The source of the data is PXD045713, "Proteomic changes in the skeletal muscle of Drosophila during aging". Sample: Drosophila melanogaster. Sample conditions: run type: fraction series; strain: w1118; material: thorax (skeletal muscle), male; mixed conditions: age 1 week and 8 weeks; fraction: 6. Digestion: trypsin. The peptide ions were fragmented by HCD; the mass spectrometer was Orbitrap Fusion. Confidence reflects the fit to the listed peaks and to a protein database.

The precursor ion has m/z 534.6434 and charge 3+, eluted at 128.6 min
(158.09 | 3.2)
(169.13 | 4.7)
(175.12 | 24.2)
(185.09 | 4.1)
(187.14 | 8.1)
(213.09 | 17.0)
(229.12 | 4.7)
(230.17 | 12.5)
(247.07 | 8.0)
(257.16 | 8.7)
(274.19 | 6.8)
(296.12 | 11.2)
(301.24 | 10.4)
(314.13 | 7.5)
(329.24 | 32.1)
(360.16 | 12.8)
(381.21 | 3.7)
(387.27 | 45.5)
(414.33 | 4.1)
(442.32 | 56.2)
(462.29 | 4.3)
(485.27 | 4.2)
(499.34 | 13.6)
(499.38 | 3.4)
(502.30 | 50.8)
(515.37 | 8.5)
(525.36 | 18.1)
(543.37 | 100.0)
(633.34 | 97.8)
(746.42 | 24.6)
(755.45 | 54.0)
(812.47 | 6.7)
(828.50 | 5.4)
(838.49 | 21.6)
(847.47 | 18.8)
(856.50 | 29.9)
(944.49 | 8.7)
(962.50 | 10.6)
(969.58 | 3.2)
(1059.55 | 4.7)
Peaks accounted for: 158.09 (y1-NH3), 175.12 (y1), 185.09 (PD-CO internal), 213.09 (PD internal), 229.12 (DL internal), 230.17 (tag ion), 247.07 (MD internal), 257.16 (y2-NH3), 274.19 (y2), 296.12 (TPD-H2O internal), 301.24 (a1), 314.13 (TPD internal), 329.24 (b1), 360.16 (LMD internal), 387.27 (y3), 414.33 (a2), 442.32 (b2), 485.27 (y4-NH3), 502.30 (y4), 515.37 (a3), 525.36 (b3-H2O), 543.37 (b3), 633.34 (y5), 746.42 (y6), 755.45 (b5), 828.50 (a6), 838.49 (b6-H2O), 847.47 (y7), 856.50 (b6), 944.49 (y8-H2O), 962.50 (y8), 969.58 (b7), 1059.55 (y9)
Sequences that fit:
1. [TMT6plex]-VLTPDTLMDLVR | firm, 99%
Error: +1.4 ppm; Cleavages seen: 11 of 11; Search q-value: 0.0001; Protein: Amino acid transporter (Eaat1, A0A6H2EJK0); Position in protein: 139-150; Taxon: Drosophila melanogaster; Precursor neutral mass: 1600.908 Da; Residues the ladder does not order: none